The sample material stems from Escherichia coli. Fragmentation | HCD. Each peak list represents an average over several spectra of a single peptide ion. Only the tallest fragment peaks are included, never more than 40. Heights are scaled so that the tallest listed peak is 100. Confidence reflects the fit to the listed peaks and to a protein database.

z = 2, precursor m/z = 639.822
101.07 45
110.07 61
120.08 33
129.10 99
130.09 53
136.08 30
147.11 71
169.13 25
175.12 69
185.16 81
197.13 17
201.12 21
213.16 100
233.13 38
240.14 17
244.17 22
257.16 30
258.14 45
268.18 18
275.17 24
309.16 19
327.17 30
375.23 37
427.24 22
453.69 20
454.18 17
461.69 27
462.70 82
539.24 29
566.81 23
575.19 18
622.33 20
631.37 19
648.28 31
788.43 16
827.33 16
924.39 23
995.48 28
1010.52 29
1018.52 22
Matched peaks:
| m/z | ion |
|---|---|
| 175.12 | y1 |
| 375.23 | y3 |
| 788.43 | y7 |
| 1018.52 | y9 |
| 197.13 | b2-CH4SO |
| 233.13 | a2 |
Possible identities: {"M(ox)LTEANLN(deam)SLR": "medium", "M(ox)LTEAN(deam)LNSLR": "very low"}
Same sequence; the site is what is uncertain.
Protein match: L-glyceraldehyde 3-phosphate reductase (gpr, Q46851); Residues: 258-268